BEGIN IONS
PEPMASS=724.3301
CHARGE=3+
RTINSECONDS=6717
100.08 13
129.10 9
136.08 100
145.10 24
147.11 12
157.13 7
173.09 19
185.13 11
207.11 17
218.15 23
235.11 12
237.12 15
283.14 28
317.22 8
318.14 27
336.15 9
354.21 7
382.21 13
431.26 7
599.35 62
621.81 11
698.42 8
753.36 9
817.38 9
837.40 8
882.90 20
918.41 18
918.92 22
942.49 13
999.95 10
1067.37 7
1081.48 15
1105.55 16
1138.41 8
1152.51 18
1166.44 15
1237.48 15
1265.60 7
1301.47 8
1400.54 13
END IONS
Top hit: ATYAMEFDHYDEVPANVAK
Reliability: 99%
Formula: C97H139N23O32S
Intensity explained: 74%
Bond coverage: 13 of 18
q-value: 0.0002
Measured neutral mass: 2169.968 Da
Stretches of unproven order: A1-T2, E6-D8, D11-E12, P14-A15
Peak assignments: y1 at 147.11 | y2 at 218.15 | y3 at 317.22 | y4 at 431.26 | y6 at 599.35 | y7 at 698.42 | y9 at 942.49 | y10 at 1105.55 | y11 2+ at 621.81 | y14 2+ at 817.38 | y15 2+ at 882.90 | y16 2+ at 918.41 | y17 2+ at 999.95 | b2 at 173.09 | b3 at 336.15 | y1-H2O at 129.10 | b3-H2O at 318.14 | a2 at 145.10 | int(YA-CO) at 207.11 | int(YA) at 235.11 | int(PAN) at 283.14 | int(VPAN) at 382.21 | imm(Y) at 136.08 | y16 2+ iso1 at 918.92

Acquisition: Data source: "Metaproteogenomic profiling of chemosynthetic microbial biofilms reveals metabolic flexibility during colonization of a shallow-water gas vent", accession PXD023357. Sample details: organism: microbial mat metagenome (Epsilon- and Gammaproteobacteria); material: filamentous microbial biofilm; setting: shallow-water marine gas vent, about 3 m depth; extract: total protein, Laemmli buffer and urea, in-gel trypsin digest; method: label-free nanoLC-MS/MS, C18, Q Exactive HF, data-dependent acquisition. The digest was prepared with trypsin.